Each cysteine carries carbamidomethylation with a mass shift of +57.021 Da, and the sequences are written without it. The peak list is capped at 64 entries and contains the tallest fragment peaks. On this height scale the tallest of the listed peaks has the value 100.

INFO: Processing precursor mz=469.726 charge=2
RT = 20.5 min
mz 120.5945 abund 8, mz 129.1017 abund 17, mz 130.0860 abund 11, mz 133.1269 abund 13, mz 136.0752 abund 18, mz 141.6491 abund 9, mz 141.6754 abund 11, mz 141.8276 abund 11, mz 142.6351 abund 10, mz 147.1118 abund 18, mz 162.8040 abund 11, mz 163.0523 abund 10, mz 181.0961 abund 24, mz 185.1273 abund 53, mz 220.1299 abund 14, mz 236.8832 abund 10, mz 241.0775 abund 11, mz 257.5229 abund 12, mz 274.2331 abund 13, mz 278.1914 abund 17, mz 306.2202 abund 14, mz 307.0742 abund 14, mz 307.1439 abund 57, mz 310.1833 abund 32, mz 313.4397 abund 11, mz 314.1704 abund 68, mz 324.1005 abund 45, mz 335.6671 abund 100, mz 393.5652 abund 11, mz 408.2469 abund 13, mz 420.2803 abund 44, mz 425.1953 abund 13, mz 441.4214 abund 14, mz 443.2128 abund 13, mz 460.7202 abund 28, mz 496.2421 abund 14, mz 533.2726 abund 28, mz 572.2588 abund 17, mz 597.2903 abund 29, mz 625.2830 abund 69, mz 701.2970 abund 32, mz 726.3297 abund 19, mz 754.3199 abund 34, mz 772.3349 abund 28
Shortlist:
1. AR(+10.01)EEEER(+10.01): 0.98
Modifications: a heavy SILAC label on R2 and a heavy SILAC label on R7; Elemental formula: C23[13C]12H59N5[15N]8O16; Calculated mass: 937.4368 Da; Bonds covered: 5 of 6; Precursor neutral mass: 937.437 Da; Order not shown by the fragments: A1-R2
Peak labels: 185.1273 y1; 314.1704 y2; 443.2128 y3; 460.7202 parent-H2O++; 496.2421 b4; 572.2588 y4; 597.2903 a5; 625.2830 b5; 701.2970 y5; 726.3297 a6; 754.3199 b6

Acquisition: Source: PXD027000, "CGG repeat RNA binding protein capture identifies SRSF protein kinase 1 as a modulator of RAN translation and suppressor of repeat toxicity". Organism: Homo sapiens. The sample: strain: HEK293T; material: cells; extract: FLAG pull-down of PP7-tagged RNA. Enzyme: trypsin. Peptides were fragmented with HCD and the spectra were recorded on Orbitrap Fusion.